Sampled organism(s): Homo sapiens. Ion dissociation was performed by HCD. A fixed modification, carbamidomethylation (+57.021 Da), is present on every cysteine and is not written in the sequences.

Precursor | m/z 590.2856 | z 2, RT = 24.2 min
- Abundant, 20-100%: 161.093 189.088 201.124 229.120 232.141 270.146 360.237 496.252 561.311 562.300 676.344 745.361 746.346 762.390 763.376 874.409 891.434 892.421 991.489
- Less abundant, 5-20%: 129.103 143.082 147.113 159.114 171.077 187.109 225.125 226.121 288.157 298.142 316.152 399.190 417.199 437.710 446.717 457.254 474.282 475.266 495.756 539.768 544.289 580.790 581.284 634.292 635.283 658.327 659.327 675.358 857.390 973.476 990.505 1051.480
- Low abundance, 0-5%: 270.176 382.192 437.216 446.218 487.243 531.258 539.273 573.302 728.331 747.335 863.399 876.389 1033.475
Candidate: TSVESNSN(+0.98)GRK
Confidence in the match: 98%
PTMs: deamidation on N8
Molecular formula: C45H78N16O21
Monoisotopic mass: 1178.5527 Da
Error: +3.3 ppm
Explained intensity: 74%
Protein match: Pleckstrin (PLEK, P08567)
Position in protein: 298-308
Organism: Homo sapiens
Annotation: [(147.113, "y1"), (360.237, "y3"), (475.266, "y4"), (562.300, "y5"), (676.344, "y6"), (763.376, "y7"), (382.192, "y7^2+"), (892.421, "y8"), (446.717, "y8^2+"), (991.489, "y9"), (496.252, "y9^2+"), (539.768, "y10^2+"), (189.088, "b2"), (288.157, "b3"), (417.199, "b4"), (1033.475, "b10"), (129.103, "y1-H2O"), (457.254, "y4-H2O"), (544.289, "y5-H2O"), (658.327, "y6-H2O"), (659.327, "y6-NH3"), (745.361, "y7-H2O"), (746.346, "y7-NH3"), (874.409, "y8-H2O"), (437.710, "y8-H2O^2+"), (973.476, "y9-H2O"), (487.243, "y9-H2O^2+"), (531.258, "y10-NH3^2+"), (171.077, "b2-H2O"), (270.146, "b3-H2O"), (399.190, "b4-H2O"), (161.093, "a2"), (581.284, "prec-H2O^2+"), (159.114, "int SV-CO"), (187.109, "int SV"), (201.124, "int VE-CO"), (229.120, "int VE"), (298.142, "int SVE-H2O"), (316.152, "int SVE")]